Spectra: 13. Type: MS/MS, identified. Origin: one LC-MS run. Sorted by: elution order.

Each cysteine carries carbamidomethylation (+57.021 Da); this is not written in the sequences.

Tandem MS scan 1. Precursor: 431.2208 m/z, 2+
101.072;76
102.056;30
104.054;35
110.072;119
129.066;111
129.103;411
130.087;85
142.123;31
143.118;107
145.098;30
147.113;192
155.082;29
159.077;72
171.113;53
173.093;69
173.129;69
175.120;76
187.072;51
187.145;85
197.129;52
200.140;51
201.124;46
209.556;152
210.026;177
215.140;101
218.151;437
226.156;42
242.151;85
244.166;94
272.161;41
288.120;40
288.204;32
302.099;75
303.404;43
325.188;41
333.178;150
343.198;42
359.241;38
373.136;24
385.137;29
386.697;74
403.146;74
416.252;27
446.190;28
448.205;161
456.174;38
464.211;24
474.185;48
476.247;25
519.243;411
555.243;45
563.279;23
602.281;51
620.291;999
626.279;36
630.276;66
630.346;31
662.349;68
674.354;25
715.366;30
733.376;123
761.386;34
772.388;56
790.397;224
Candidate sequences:
1. AGLTADDAK (secure)
Theoretical neutral mass: 860.4240 Da; Mass error: +3.6 ppm; Intensity explained: 77%; Taxon: Drosophila melanogaster; Measured neutral mass: 860.427 Da
Explained peaks: 101.07 -> a2; 129.07 -> b2; 129.10 -> y1-H2O; 130.09 -> y1-NH3; 143.12 -> GL-CO internal; 145.10 -> TA-CO internal; 147.11 -> y1; 155.08 -> TA-H2O internal; 159.08 -> AD-CO internal; 171.11 -> GL internal; 173.09 -> TA internal; 187.07 -> AD internal; 187.15 -> LT-CO internal; 197.13 -> LT-H2O internal; 200.14 -> y2-H2O; 201.12 -> y2-NH3; 215.14 -> LT internal; 218.15 -> y2; 242.15 -> b3; 272.16 -> GLT internal; 288.12 -> TAD internal; 302.10 -> ADD internal; 325.19 -> b4-H2O; 333.18 -> y3; 343.20 -> b4; 373.14 -> ADDA internal; 386.70 -> y8-H2O^2; 403.15 -> TADD internal; 448.21 -> y4; 519.24 -> y5; 602.28 -> y6-H2O; 620.29 -> y6; 626.28 -> b7-H2O; 715.37 -> y7-H2O; 733.38 -> y7; 772.39 -> y8-H2O; 790.40 -> y8

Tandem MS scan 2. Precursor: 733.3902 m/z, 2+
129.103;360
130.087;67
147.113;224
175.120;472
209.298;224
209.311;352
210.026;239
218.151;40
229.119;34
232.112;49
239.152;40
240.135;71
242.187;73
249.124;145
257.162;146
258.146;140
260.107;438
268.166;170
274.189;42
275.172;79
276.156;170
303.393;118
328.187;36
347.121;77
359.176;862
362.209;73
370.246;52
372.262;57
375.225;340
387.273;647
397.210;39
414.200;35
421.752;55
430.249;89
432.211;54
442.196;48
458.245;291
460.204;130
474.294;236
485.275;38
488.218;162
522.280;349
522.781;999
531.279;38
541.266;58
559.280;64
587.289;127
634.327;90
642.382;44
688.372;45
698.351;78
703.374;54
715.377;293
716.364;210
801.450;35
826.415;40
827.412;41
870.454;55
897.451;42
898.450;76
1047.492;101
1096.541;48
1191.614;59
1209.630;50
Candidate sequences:
1. KQLAAEHGLQDQK (probable)
Theoretical neutral mass: 1464.7685 Da; Mass error: -1.8 ppm; Intensity explained: 13%; Taxon: Drosophila melanogaster; Measured neutral mass: 1464.766 Da
Explained peaks: 129.10 -> y1-H2O; 130.09 -> y1-NH3; 147.11 -> y1; 239.15 -> b2-H2O; 240.14 -> b2-NH3; 257.16 -> b2; 258.15 -> y2-NH3; 275.17 -> y2; 370.25 -> b3; 1096.54 -> y10; 1191.61 -> b11; 1209.63 -> y11

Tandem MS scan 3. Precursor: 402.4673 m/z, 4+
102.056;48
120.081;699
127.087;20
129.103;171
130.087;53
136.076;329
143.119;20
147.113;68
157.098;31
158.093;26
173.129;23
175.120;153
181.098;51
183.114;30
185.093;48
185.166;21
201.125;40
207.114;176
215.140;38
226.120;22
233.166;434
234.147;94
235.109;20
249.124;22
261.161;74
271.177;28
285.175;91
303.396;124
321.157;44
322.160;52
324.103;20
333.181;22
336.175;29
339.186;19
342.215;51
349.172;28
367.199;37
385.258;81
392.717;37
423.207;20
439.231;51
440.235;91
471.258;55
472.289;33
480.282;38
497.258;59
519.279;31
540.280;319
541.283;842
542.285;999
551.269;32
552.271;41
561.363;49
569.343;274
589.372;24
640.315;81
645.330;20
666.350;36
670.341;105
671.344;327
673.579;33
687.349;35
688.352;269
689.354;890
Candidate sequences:
1. KAAAEVNKEFGLDSK (secure)
Theoretical neutral mass: 1605.8362 Da; Mass error: +2.4 ppm; Intensity explained: 17%; Taxon: Drosophila melanogaster; Measured neutral mass: 1605.840 Da
Explained peaks: 102.06 -> imm E; 120.08 -> imm F; 127.09 -> b3-H2O^2; 129.10 -> y1-H2O; 130.09 -> y1-NH3; 147.11 -> y1; 183.11 -> b2-NH3; 234.15 -> y2; 271.18 -> b3; 342.22 -> b4; 349.17 -> y3; 471.26 -> b5; 519.28 -> y5; 666.35 -> y6

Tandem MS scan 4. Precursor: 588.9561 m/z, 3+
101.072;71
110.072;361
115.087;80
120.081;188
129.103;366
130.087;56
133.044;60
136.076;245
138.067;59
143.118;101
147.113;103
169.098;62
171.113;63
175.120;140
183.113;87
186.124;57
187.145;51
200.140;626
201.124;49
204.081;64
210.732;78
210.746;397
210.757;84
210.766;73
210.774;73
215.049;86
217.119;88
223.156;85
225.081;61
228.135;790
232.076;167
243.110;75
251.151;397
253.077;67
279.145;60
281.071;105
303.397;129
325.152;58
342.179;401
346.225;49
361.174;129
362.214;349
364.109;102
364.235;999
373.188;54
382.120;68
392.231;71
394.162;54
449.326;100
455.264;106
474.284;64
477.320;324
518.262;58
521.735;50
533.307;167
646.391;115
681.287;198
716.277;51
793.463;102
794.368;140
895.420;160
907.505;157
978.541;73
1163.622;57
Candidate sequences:
1. ACQNQNAANFLSNGKK (probable)
Theoretical neutral mass: 1763.8373 Da; Mass error: +5.2 ppm; Intensity explained: 18%; Measured neutral mass: 1763.846 Da
Explained peaks: 101.07 -> imm Q; 120.08 -> imm F; 129.10 -> y1-H2O; 130.09 -> y1-NH3; 133.04 -> imm C(cam); 147.11 -> y1; 204.08 -> a2; 232.08 -> b2; 533.31 -> y5; 646.39 -> y6; 716.28 -> b6; 793.46 -> y7; 907.51 -> y8; 978.54 -> y9; 1163.62 -> y11

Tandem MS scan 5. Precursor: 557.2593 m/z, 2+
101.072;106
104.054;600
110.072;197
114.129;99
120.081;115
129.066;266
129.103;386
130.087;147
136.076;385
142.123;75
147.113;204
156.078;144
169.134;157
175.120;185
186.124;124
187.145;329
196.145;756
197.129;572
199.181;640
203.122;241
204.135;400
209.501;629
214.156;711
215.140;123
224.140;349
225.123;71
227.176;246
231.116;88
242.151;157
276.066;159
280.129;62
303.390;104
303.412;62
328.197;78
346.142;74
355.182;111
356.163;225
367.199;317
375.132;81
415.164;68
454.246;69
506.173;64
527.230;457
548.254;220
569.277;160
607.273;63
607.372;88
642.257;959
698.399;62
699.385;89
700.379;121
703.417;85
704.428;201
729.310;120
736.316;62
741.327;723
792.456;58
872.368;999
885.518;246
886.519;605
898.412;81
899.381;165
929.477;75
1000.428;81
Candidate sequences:
1. QIMVDCYGK (secure)
Theoretical neutral mass: 1112.4995 Da; Mass error: +4.1 ppm; Intensity explained: 55%; Taxon: Drosophila melanogaster; Measured neutral mass: 1112.504 Da
Explained peaks: 101.07 -> a1; 104.05 -> imm M; 129.10 -> y1-H2O; 130.09 -> y1-NH3; 136.08 -> imm Y; 147.11 -> y1; 186.12 -> y2-H2O; 203.12 -> MV-CO internal; 204.14 -> y2; 214.16 -> a2; 224.14 -> b2-H2O; 225.12 -> b2-NH3; 231.12 -> MV internal; 242.15 -> b2; 276.07 -> DC internal; 355.18 -> b3-H2O; 356.16 -> b3-NH3; 367.20 -> y3; 375.13 -> VDC internal; 454.25 -> b4-H2O; 506.17 -> MVDC internal; 527.23 -> y4; 548.25 -> parent-H2O^2; 569.28 -> b5-H2O; 642.26 -> y5; 729.31 -> b6-H2O; 741.33 -> y6; 872.37 -> y7

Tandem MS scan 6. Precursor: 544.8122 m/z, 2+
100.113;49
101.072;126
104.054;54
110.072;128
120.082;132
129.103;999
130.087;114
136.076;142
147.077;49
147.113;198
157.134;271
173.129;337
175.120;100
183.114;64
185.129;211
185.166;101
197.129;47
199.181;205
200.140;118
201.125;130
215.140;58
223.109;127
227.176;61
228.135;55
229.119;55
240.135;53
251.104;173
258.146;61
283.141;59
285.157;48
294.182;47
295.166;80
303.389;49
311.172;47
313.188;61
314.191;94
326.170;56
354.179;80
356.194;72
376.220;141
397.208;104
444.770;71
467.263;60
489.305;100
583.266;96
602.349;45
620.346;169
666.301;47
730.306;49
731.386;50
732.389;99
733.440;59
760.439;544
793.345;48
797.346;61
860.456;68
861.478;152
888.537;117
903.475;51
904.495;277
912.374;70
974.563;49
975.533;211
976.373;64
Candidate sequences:
1. IAGNIMLTQK (secure)
Theoretical neutral mass: 1087.6060 Da; Mass error: +3.6 ppm; Intensity explained: 40%; Taxon: Drosophila melanogaster; Measured neutral mass: 1087.610 Da
Explained peaks: 101.07 -> imm Q; 104.05 -> imm M; 129.10 -> y1-H2O; 130.09 -> y1-NH3; 147.11 -> y1; 157.13 -> a2; 185.13 -> b2; 258.15 -> y2-NH3; 285.16 -> GNI internal; 356.19 -> b4; 376.22 -> y3; 489.31 -> y4; 620.35 -> y5; 904.50 -> y8; 975.53 -> y9

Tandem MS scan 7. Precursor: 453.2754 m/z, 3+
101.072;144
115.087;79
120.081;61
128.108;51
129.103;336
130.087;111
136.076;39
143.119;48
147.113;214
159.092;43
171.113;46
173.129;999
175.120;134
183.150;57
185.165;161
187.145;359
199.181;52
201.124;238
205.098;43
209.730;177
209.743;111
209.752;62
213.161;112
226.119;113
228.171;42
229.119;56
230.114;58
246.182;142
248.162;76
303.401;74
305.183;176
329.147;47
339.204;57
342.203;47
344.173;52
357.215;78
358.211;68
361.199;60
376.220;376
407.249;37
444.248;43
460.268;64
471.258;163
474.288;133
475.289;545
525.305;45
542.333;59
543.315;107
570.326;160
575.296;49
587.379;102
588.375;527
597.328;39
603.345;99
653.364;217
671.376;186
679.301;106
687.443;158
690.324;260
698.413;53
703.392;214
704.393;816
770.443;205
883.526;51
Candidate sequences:
1. KIGGDVTVLVAGTK (secure)
Theoretical neutral mass: 1356.7977 Da; Mass error: +4.9 ppm; Intensity explained: 39%; Taxon: Drosophila melanogaster; Measured neutral mass: 1356.804 Da
Explained peaks: 129.10 -> y1-H2O; 130.09 -> y1-NH3; 147.11 -> y1; 230.11 -> AGT internal; 248.16 -> y2; 305.18 -> y3; 329.15 -> GGDV internal; 339.20 -> b4-NH3; 358.21 -> y4-H2O; 376.22 -> y4; 471.26 -> b5; 475.29 -> y5; 542.33 -> a6; 570.33 -> b6; 588.38 -> y6; 653.36 -> b7-H2O; 671.38 -> b7; 687.44 -> y7; 770.44 -> b8; 883.53 -> b9

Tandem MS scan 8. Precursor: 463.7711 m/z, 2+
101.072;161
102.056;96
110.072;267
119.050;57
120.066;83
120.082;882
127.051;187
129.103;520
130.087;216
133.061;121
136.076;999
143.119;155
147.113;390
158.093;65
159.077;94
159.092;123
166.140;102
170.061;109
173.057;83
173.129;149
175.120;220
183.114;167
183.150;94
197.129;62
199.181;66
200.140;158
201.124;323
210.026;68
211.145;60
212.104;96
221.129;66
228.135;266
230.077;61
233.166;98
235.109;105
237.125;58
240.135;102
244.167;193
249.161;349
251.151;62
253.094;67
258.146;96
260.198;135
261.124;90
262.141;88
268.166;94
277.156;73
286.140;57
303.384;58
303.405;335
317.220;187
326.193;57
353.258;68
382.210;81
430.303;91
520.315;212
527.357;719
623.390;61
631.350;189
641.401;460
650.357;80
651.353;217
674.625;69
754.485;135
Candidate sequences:
1. GDINPLGIK (secure)
Theoretical neutral mass: 925.5233 Da; Mass error: +4.7 ppm; Intensity explained: 29%; Taxon: Drosophila melanogaster; Measured neutral mass: 925.528 Da
Explained peaks: 129.10 -> y1-H2O; 130.09 -> y1-NH3; 147.11 -> y1; 173.06 -> b2; 258.15 -> a3; 260.20 -> y2; 268.17 -> PLG internal; 286.14 -> b3; 317.22 -> y3; 382.21 -> NPLG internal; 430.30 -> y4; 527.36 -> y5; 641.40 -> y6; 754.49 -> y7

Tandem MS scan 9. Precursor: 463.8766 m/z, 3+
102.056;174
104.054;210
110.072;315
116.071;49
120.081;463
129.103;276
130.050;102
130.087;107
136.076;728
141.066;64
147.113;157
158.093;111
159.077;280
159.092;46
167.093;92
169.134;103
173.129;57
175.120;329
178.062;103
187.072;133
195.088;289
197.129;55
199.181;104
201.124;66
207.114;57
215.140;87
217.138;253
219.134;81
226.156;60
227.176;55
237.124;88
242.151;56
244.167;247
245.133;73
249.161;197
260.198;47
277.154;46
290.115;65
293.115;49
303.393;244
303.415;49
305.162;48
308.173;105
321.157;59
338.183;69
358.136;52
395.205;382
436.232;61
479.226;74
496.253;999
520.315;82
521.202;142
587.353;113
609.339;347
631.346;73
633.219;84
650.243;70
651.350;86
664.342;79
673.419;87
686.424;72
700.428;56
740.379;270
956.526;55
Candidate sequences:
1. DAGNYEMITGYR (secure)
Theoretical neutral mass: 1388.6031 Da; Mass error: +3.5 ppm; Intensity explained: 52%; Taxon: Drosophila melanogaster; Measured neutral mass: 1388.608 Da
Explained peaks: 102.06 -> imm E; 104.05 -> imm M; 136.08 -> imm Y; 158.09 -> y1-NH3; 159.08 -> a2; 175.12 -> y1; 187.07 -> b2; 197.13 -> IT-H2O internal; 215.14 -> IT internal; 217.14 -> MI-CO internal; 245.13 -> MI internal; 293.12 -> YE internal; 321.16 -> y2-NH3; 338.18 -> y2; 358.14 -> b4; 395.21 -> y3; 479.23 -> y4-NH3; 496.25 -> y4; 521.20 -> b5; 609.34 -> y5; 633.22 -> b6-NH3; 650.24 -> b6; 740.38 -> y6
Apparently also in the isolation window: GHLQLDFHSIPK/3 at m/z 464.59, with 147.11 -> y1; 195.09 -> b2; 244.17 -> y2; 308.17 -> b3; 436.23 -> b4; 664.34 -> b6; 956.53 -> y8

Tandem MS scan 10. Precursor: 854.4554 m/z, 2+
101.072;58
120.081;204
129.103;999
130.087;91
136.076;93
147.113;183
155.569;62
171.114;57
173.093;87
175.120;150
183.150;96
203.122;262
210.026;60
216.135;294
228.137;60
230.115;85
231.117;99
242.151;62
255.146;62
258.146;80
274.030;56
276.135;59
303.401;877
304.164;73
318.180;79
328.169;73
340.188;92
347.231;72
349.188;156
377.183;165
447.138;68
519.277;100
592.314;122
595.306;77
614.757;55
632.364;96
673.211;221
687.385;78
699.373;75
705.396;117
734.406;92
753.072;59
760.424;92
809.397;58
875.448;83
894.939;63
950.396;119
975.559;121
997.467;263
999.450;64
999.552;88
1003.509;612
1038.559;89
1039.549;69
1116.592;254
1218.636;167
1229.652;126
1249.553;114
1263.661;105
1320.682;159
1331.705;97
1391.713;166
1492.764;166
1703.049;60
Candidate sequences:
1. SKTAGFIGADQLGDSLK (secure)
Theoretical neutral mass: 1706.8839 Da; Mass error: +7.2 ppm; Intensity explained: 49%; Taxon: Drosophila melanogaster; Measured neutral mass: 1706.896 Da
Explained peaks: 101.07 -> imm Q; 120.08 -> imm F; 129.10 -> y1-H2O; 130.09 -> y1-NH3; 147.11 -> y1; 216.14 -> b2; 230.12 -> TAG internal; 242.15 -> IGA internal; 276.14 -> AGF internal; 318.18 -> GFI internal; 347.23 -> y3; 377.18 -> TAGF internal; 519.28 -> y5; 592.31 -> b6; 632.36 -> y6; 687.39 -> b7-H2O; 705.40 -> b7; 760.42 -> y7; 875.45 -> y8; 1003.51 -> y10; 1116.59 -> y11; 1263.66 -> y12; 1320.68 -> y13; 1391.71 -> y14; 1492.76 -> y15

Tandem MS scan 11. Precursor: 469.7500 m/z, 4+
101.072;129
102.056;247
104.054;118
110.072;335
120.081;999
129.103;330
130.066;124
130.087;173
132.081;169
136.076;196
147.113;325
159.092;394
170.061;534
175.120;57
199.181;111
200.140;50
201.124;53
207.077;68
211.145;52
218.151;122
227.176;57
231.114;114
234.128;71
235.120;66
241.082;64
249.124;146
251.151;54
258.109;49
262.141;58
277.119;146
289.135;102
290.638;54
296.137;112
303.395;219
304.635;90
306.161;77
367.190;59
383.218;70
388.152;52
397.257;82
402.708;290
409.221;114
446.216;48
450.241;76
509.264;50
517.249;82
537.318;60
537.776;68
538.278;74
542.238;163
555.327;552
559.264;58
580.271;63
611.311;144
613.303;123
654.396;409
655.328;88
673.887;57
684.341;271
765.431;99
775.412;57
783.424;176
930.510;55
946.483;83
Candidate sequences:
1. NGPVHAIQEFEVGTHLK (probable)
Theoretical neutral mass: 1874.9639 Da; Mass error: +3.7 ppm; Intensity explained: 44%; Measured neutral mass: 1874.971 Da
Explained peaks: 101.07 -> imm Q; 102.06 -> imm E; 110.07 -> imm H; 120.08 -> imm F; 129.10 -> y1-H2O; 130.09 -> y1-NH3; 147.11 -> y1; 296.14 -> GTH internal; 383.22 -> y7-H2O^2; 397.26 -> y3; 409.22 -> b8^2; 537.32 -> y5-H2O; 555.33 -> y5; 559.26 -> b6-NH3; 654.40 -> y6; 765.43 -> y7-H2O; 930.51 -> y8; 946.48 -> b9

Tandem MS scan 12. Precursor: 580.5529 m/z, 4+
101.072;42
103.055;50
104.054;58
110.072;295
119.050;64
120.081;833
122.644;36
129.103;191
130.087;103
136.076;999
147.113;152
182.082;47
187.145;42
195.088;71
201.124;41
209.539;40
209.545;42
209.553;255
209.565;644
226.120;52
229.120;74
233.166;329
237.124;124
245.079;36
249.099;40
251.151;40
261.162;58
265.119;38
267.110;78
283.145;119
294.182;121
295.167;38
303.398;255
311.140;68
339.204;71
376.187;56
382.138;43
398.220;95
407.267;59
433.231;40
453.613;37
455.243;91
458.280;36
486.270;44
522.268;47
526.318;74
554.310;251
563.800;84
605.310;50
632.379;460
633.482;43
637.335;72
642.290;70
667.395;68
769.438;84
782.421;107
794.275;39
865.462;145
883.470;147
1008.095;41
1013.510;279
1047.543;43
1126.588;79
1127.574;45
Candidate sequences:
1. FLHGVLDTYFIDEHPQLFK (secure)
Theoretical neutral mass: 2318.1736 Da; Mass error: +3.8 ppm; Intensity explained: 76%; Taxon: Drosophila melanogaster; Measured neutral mass: 2318.182 Da
Explained peaks: 101.07 -> imm Q; 110.07 -> imm H; 120.08 -> imm F; 129.10 -> y1-H2O; 130.09 -> y1-NH3; 136.08 -> imm Y; 147.11 -> y1; 195.09 -> HG internal; 201.12 -> LD-CO internal; 226.12 -> PQ internal; 229.12 -> LD internal; 233.17 -> a2; 237.12 -> TY-CO internal; 245.08 -> DE internal; 249.10 -> EH-H2O internal; 251.15 -> LH internal; 261.16 -> b2; 265.12 -> TY internal; 267.11 -> EH internal; 283.15 -> YF-CO internal; 294.18 -> y2; 311.14 -> YF internal; 339.20 -> PQL internal; 376.19 -> FID internal; 382.14 -> DEH internal; 398.22 -> b3; 407.27 -> y3; 433.23 -> b8-H2O^2; 455.24 -> b4; 486.27 -> PQLF internal; 526.32 -> a5; 554.31 -> b5; 563.80 -> y9^2; 632.38 -> y5; 637.34 -> y10^2; 667.40 -> b6; 769.44 -> y6; 782.42 -> b7; 865.46 -> b8-H2O; 883.47 -> b8; 1013.51 -> y8; 1126.59 -> y9

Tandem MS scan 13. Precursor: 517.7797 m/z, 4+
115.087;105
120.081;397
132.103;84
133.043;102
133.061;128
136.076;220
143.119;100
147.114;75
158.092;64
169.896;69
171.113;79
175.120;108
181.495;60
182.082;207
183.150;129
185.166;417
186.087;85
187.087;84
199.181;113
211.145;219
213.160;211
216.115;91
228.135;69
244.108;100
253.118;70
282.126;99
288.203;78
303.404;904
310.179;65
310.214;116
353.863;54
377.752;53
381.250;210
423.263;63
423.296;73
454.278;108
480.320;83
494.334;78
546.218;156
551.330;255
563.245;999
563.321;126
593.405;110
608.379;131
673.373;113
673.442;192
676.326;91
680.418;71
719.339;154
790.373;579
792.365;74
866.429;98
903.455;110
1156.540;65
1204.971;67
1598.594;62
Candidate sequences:
1. LVPLVAVGAANCINIPCMR (secure)
Theoretical neutral mass: 2067.0791 Da; Mass error: +5.1 ppm; Intensity explained: 41%; Taxon: Drosophila melanogaster; Measured neutral mass: 2067.090 Da
Explained peaks: 133.04 -> imm C(cam); 158.09 -> y1-NH3; 175.12 -> y1; 185.17 -> a2; 213.16 -> b2; 228.14 -> AVG internal; 282.13 -> y4^2; 310.21 -> b3; 381.25 -> PLVA internal; 423.30 -> b4; 480.32 -> PLVAV internal; 546.22 -> y4-NH3; 563.25 -> y4; 593.41 -> b6; 676.33 -> y5; 790.37 -> y6; 903.46 -> y7

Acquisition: The sample originates from Drosophila melanogaster. Proteins were proteolysed with trypsin. The technique used to fragment the peptides was HCD.